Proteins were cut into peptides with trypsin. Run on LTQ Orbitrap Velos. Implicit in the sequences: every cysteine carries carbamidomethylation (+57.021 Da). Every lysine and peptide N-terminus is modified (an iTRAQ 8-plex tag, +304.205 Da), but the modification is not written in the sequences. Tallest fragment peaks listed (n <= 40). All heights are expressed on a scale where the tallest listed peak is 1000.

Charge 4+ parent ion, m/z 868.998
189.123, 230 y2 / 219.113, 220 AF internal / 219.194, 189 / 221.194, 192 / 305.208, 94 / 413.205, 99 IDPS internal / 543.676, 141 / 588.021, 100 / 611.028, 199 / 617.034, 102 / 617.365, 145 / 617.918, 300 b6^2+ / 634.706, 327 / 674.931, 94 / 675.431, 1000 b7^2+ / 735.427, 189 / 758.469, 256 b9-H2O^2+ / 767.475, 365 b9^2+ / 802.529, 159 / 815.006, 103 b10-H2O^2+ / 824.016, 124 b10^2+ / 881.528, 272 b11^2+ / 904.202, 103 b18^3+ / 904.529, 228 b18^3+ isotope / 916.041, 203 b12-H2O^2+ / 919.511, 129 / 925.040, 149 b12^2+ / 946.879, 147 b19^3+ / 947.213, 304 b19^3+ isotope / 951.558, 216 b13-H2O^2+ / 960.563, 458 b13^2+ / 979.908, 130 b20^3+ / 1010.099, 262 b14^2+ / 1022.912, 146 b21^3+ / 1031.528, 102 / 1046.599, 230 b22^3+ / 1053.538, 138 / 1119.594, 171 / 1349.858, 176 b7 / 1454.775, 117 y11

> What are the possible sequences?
{"KVLTAIDPSIDSAVSDGKQVEAFAV": 0.99}

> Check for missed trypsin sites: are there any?
The peptide has 2, after K1 and K18.

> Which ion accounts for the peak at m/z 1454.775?
m/z: 1454.775 | Ion: y11 | Description: the last 11 residues (SDGKQVEAFAV), charge 1+

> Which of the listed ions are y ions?
y2 and y11.